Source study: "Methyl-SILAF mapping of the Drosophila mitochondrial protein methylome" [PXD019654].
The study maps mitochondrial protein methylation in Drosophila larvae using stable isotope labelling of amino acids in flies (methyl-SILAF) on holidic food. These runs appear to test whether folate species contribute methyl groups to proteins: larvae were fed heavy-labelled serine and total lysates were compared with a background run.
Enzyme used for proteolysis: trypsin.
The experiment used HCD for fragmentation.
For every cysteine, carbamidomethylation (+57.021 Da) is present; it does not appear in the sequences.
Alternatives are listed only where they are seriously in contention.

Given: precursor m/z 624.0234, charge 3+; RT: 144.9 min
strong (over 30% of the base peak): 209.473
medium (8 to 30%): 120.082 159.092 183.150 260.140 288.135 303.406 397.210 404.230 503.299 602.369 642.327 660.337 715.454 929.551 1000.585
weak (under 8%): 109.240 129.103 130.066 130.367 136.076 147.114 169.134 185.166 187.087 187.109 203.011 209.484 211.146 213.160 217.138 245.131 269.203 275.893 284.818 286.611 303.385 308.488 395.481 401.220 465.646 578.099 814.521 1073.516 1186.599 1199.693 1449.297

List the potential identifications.
TWITSAPIADVIVVWAK
Reliability: 99%

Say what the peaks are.
147.114 [y1], 404.230 [y3], 503.299 [y4], 602.369 [y5], 715.454 [y6], 814.521 [y7], 929.551 [y8], 1000.585 [y9], 288.135 [b2], 401.220 [b3], 660.337 [b6], 129.103 [y1-H2O], 642.327 [b6-H2O], 260.140 [a2], 397.210 [int PIAD], 159.092 [imm(W)]